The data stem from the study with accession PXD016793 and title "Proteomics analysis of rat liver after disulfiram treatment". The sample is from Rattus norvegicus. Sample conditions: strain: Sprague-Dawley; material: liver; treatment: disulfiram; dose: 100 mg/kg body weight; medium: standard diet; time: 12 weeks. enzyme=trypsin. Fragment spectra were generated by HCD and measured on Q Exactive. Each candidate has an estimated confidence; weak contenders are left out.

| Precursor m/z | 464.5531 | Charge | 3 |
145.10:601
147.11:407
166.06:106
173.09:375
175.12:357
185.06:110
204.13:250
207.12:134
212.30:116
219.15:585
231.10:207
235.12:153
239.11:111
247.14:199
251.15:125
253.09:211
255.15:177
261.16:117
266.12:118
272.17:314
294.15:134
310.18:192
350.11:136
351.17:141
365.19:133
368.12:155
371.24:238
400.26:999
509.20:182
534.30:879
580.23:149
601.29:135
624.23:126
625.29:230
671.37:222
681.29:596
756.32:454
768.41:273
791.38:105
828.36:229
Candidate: DDHQQPHYVPR [near certain]
Mods: none | Formula: C60H86N20O19 | Calculated mass: 1390.6378 Da | Precursor mass error: -0.2 ppm | Explained intensity: 27% | Bond coverage: 7 of 10 | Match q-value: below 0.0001 | Taxon: Rattus norvegicus | Order not shown by the fragments: D1-H3
Fragment matches: 175.12 y1, 272.17 y2, 371.24 y3, 534.30 y4, 671.37 y5, 768.41 y6, 368.12 b3, 624.23 b5, 255.15 y2-NH3, 350.11 b3-H2O
Likely also present: VFTASC[+57.0215]DK (2+), giving 147.11 y1, 247.14 b2, 509.20 y4, 580.23 y5, 681.29 y6, 828.36 y7